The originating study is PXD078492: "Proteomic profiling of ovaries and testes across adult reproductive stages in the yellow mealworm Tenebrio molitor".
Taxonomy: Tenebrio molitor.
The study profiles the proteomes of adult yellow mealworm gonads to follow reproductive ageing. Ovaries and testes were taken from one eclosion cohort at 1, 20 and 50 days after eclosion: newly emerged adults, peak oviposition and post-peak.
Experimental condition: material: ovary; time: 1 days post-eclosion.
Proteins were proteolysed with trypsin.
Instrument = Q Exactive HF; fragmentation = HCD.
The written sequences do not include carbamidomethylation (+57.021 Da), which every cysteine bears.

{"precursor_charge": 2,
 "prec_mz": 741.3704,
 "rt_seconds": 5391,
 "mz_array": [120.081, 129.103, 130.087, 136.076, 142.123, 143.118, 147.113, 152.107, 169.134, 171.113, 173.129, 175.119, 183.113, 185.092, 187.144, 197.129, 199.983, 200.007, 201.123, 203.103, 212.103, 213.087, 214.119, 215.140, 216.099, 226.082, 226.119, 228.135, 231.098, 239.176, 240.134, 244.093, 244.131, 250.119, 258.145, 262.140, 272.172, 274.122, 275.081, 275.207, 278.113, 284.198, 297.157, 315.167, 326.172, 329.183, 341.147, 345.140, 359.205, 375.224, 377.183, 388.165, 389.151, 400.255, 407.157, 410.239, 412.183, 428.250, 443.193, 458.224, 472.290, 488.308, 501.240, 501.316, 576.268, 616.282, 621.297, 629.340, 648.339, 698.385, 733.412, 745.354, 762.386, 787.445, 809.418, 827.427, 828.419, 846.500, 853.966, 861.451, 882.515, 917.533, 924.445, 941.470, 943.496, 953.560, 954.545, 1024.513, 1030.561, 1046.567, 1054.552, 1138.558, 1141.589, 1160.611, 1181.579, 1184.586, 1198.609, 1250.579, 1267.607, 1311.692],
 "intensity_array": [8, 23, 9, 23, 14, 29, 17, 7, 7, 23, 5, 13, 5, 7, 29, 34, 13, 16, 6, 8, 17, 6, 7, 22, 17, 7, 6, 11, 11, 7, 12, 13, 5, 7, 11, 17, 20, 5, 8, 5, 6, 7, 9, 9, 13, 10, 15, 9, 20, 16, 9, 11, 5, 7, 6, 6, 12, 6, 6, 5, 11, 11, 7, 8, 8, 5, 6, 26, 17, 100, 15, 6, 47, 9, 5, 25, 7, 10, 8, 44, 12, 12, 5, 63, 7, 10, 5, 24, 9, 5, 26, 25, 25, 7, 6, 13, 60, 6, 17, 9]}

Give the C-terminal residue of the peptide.
Lysine (K).

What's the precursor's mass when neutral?
The calculation (m/z − 1.00728) × 2 returns 1480.726 Da.

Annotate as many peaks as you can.
mz,ion
147.11,y1 +K
262.14,y2 +D
375.22,y3 +L
488.31,y4 +L
648.34,y5 +C
762.39,y6 +N
861.45,y7 +V
1024.51,y8 +Y
1138.56,y9 +N
1267.61,y10 +E
215.14,b2 +LT
458.22,b4 +EN
129.10,y1-H2O
130.09,y1-NH3
244.13,y2-H2O
745.35,y6-NH3
1250.58,y10-NH3
197.13,b2-H2O
326.17,b3-H2O
187.14,a2
345.14,int. TEN
377.18,int. NYV
388.17,int. NCL
407.16,int. ENY
136.08,immonium Y

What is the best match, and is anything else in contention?
LTENYVNCLLDK [almost certain]
Probable second peptide in the scan: GIIGSLNEPELSPR (2+), giving b2 171.11, y1 175.12, y2 272.17, b3 284.20, y3 359.21, b5 428.25, y4 472.29, y6 698.39, y7 827.43, y8 941.47, y9 1054.55, y10 1141.59, y11 1198.61, y12 1311.69